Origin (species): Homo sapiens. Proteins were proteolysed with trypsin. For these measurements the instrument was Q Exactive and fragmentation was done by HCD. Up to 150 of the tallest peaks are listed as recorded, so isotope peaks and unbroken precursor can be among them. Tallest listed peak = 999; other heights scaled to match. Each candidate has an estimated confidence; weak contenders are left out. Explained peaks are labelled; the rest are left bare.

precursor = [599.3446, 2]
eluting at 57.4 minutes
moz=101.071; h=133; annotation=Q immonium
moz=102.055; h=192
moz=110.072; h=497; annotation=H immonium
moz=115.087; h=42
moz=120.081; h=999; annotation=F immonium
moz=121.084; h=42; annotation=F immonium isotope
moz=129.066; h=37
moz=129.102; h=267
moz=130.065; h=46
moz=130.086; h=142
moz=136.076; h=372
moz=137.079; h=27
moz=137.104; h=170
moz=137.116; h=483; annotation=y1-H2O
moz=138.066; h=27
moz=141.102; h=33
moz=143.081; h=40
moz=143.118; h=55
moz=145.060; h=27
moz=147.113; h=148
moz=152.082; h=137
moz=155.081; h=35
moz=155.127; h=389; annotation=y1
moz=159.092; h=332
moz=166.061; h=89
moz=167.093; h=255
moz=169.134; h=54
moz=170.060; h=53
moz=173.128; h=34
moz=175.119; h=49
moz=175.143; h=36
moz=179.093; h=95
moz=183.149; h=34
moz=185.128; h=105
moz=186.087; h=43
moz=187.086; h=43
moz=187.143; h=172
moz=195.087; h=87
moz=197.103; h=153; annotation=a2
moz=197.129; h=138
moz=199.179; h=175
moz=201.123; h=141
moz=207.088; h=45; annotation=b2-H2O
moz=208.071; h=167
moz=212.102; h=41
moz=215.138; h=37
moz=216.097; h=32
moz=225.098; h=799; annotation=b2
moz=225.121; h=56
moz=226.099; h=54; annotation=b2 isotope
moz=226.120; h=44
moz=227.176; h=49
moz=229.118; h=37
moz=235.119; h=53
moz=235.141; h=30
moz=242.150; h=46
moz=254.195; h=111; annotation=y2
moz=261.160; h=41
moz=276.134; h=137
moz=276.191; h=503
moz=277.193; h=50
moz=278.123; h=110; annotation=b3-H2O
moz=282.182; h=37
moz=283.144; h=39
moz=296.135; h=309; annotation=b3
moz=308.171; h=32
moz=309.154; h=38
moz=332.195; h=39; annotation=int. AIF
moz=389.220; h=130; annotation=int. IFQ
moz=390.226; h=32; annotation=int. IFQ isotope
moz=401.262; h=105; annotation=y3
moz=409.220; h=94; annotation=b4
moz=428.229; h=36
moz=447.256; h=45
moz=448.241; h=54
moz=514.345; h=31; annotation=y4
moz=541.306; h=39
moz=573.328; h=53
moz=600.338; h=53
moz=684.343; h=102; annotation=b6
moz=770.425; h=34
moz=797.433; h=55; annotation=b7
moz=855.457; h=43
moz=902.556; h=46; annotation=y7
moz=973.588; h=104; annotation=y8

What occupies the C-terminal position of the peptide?
Lysine, K.

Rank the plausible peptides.
- SHAIFQIFVK[Label:13C(6)15N(2)] [99%]

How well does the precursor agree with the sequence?
The computed m/z is 599.3471; the error is therefore -4.2 ppm.